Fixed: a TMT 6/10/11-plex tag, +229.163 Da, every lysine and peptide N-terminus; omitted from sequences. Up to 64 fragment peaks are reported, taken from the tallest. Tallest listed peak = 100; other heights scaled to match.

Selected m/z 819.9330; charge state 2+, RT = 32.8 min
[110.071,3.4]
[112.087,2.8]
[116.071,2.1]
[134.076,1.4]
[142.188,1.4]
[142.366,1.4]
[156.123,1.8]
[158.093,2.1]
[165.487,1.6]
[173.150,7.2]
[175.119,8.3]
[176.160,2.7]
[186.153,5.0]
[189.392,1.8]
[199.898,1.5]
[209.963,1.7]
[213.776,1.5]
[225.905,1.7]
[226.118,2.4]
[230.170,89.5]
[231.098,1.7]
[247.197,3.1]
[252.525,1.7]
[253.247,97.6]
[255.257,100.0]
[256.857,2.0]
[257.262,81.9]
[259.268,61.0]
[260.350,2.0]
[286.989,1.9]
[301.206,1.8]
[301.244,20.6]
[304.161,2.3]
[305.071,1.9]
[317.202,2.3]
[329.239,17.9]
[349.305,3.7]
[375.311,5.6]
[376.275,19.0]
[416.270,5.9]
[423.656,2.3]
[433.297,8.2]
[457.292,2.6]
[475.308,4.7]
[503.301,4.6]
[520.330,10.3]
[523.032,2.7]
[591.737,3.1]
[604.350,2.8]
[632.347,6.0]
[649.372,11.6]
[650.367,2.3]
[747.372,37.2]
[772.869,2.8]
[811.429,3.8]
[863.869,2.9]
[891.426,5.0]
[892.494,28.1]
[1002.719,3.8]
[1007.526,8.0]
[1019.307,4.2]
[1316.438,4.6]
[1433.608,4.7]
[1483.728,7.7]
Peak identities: 230.170 -> tag ion, 747.372 -> b5, 892.494 -> y7, 301.244 -> a1, 376.275 -> y1, 329.239 -> b1, 649.372 -> y4, 520.330 -> y3, 433.297 -> y2, 1007.526 -> y8, 632.347 -> b4, 416.270 -> b2, 891.426 -> b7, 475.308 -> a3, 503.301 -> b3, 604.350 -> a4
Proposed peptides:
1. VSSEN(+0.98)GSVESGK [0.99]
Modifications: deamidation on N5
Molecular formula: C62[13C]8H117N15[15N]2O27
Calculated mass: 1637.8514 Da
Matched intensity: 37%
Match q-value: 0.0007
From protein: Aspartyl aminopeptidase (KIW84_054054, A0A9D4WUR9)
Organism: Pisum sativum
Order not fixed by the main ion series: G6-S7

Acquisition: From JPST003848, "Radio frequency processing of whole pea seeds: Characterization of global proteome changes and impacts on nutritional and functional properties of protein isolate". This one is from Lathyrus oleraceus subsp. oleraceus. The digest was prepared with trypsin. Analysis was carried out on Q Exactive.